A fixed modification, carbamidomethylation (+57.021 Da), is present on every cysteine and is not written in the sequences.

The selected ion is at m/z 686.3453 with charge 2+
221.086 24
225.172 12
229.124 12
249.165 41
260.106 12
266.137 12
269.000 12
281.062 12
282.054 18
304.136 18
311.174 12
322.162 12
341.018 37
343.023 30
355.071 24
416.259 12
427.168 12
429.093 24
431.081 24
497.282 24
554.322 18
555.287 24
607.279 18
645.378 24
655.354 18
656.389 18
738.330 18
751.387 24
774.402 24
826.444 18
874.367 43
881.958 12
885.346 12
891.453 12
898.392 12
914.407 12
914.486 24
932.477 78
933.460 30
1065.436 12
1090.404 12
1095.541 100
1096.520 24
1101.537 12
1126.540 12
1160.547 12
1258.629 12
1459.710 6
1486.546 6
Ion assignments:
416.259 → y4
645.378 → y6
774.402 → y7
932.477 → y9
1095.541 → y10
1258.629 → y11
1126.540 → b10
914.486 → y9-H2O
Best match: LYYGTETQIGAR (99%)
Chemical formula: C61H94N16O20 | Monoisotopic mass: 1370.6830 Da | Error: -5.1 ppm | Matched intensity: 28% | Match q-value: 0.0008 | Precursor neutral mass: 1370.676 Da

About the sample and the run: Biological source: Oncorhynchus mykiss. Sample conditions: material: posterior intestinal mucosa; treatment: mock exposure (sterile tryptic soya broth); time: 3 days post exposure; extract: FASP tryptic digest. Digestion was done with trypsin. The instrument was TripleTOF 5600.